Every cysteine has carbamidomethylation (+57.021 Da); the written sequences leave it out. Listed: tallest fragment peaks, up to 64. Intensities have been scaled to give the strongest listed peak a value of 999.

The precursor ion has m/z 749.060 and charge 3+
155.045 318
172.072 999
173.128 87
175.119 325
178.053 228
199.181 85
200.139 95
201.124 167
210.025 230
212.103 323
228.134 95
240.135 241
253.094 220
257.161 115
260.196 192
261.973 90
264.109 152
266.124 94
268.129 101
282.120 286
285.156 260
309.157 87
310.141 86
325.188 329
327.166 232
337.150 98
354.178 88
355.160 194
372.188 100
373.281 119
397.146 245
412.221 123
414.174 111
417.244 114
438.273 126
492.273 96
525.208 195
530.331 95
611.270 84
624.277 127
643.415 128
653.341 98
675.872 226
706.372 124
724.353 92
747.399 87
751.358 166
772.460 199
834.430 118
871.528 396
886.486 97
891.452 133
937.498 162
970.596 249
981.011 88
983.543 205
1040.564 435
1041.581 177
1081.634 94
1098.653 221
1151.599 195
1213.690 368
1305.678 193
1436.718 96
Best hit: GNLSPNLLMHQGPPDTAELIK (99%)
Mods: none
Elemental formula: C98H161N27O31S
Monoisotopic mass: 2244.1573 Da
Matched intensity: 43%
Backbone bonds with an ion: 10 of 20
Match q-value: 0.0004
Neutral mass: 2244.158 Da
Peak identities:
mz,ion
155.045,b2-NH3
172.072,b2
257.161,a3
260.196,y2
268.129,b3-NH3
285.156,b3
310.141,int(PPD)
325.188,int(PNL)
354.178,b4-H2O
355.160,b4-NH3
372.188,b4
373.281,y3
412.221,int(NLSP)
438.273,int(PNLL)
492.273,y9 2+
611.270,int(PPDTAE)
653.341,y12 2+
706.372,int(PNLLMH)
886.486,y8
937.498,y17 2+
981.011,y18 2+
983.543,y9
1040.564,y10
1151.599,y11-NH3
1305.678,y12
1436.718,y13
Probable second peptide in the scan: SGHDQVVELLLER [z=2] - y1 175.119, b3 282.120, b4 397.146, y3 417.244, b5 525.208, y4 530.331, b6 624.277, y5 643.415, y6 772.460, y7 871.528, y8 970.596, y9 1098.653

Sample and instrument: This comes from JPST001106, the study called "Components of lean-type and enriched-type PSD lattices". The sample: organism: Rattus norvegicus. Proteins were digested with trypsin. Which instrument and fragmentation? Q Exactive and HCD.